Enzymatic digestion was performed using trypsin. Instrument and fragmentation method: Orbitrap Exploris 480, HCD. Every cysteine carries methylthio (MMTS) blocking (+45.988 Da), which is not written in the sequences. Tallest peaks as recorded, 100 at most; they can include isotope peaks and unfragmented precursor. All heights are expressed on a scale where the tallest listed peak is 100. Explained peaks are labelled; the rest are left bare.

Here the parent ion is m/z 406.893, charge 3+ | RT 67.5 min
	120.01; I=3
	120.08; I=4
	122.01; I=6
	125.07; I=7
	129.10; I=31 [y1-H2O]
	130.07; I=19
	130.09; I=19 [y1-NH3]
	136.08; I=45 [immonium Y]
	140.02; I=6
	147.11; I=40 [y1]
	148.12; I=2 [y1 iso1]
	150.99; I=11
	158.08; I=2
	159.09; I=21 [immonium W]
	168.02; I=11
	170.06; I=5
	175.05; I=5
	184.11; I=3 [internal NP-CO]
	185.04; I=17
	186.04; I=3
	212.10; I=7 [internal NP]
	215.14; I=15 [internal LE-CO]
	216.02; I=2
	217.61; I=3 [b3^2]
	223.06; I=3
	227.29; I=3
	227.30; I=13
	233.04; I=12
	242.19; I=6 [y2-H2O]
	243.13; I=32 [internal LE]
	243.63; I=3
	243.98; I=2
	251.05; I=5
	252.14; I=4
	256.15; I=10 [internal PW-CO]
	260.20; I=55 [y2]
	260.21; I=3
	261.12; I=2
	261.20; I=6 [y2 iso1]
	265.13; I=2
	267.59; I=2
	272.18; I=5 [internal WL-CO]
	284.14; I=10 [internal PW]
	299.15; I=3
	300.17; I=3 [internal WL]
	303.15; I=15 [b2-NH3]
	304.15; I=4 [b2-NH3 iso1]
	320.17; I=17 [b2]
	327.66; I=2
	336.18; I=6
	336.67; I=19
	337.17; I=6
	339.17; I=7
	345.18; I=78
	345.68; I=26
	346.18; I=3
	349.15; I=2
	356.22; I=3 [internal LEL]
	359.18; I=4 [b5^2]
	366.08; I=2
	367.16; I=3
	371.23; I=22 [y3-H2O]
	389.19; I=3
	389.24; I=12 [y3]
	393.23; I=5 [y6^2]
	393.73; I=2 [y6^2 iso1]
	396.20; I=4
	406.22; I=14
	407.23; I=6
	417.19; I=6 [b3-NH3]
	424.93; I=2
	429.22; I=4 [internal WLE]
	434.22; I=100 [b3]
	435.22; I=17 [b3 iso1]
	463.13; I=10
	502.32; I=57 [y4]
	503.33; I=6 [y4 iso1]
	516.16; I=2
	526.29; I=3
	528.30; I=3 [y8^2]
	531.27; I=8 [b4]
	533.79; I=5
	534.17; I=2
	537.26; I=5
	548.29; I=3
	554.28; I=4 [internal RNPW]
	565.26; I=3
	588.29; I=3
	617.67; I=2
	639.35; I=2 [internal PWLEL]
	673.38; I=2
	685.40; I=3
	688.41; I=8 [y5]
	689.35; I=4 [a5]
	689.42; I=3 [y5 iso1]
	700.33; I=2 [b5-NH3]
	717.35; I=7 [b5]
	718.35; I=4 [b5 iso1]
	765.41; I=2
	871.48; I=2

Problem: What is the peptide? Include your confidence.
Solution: YRNPWLELK
Probability correct: 0.99

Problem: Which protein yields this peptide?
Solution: ISWI chromatin-remodeling complex ATPase CHR17 (CHR17, F4JY24), residues 933 to 941 (not unique: other genes encoding it, 6).

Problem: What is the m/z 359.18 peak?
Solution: Peak at m/z 359.18, assigned b5^2: the first 5 residues (YRNPW), charge 2+.

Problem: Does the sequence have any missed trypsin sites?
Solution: Missed sites: 1, after R2.

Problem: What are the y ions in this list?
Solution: y1, y2, y3, y4, y5, y6 and y8.